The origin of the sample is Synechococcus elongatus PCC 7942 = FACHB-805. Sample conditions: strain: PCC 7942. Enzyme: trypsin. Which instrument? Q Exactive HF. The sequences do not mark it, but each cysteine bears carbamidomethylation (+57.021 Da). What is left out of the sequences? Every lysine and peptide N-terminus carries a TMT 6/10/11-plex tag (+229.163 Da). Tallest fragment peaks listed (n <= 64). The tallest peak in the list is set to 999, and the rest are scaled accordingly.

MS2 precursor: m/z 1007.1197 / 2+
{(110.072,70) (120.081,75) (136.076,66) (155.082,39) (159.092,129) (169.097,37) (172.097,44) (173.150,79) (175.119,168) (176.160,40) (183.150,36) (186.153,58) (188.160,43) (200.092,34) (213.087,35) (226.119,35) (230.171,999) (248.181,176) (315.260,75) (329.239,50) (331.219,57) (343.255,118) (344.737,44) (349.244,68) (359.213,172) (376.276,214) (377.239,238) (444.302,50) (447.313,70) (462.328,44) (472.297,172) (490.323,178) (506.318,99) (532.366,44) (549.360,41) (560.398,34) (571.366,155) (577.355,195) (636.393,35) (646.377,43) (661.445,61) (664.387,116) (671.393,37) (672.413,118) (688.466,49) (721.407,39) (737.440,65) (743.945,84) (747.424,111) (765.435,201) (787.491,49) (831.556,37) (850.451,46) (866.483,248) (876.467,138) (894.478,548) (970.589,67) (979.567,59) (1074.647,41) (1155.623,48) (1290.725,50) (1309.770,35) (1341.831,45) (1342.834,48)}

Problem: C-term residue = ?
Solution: Lysine, i.e. K.

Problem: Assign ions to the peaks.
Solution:
m/z 376.276: y1 +K
m/z 447.313: y2 +A
m/z 560.398: y3 +L
m/z 661.445: y4 +T
m/z 831.556: y6 +AV
m/z 1341.831: y12
m/z 359.213: b1 +E
m/z 472.297: b2 +L
m/z 571.366: b3 +V
m/z 672.413: b4 +T
m/z 331.219: a1
m/z 444.302: a2
m/z 230.171: intact tag
m/z 1342.834: y12 M+1

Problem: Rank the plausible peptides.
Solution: ELVTPTGAAIAVTLAK
Reliability: 0.99
Lower-ranked matches: none found

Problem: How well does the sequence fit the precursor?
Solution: The m/z calculates to 1007.1216, so the error is -1.9 ppm.

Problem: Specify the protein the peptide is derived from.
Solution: Putative nickel insertion protein (Synpcc7942_2351, Q31KN8), residues 192 to 207; the same sequence is also encoded elsewhere (other genes: 1).

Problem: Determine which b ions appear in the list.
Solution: b1, b2, b3 and b4.

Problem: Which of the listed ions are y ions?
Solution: y1, y2, y3, y4, y6 and y12.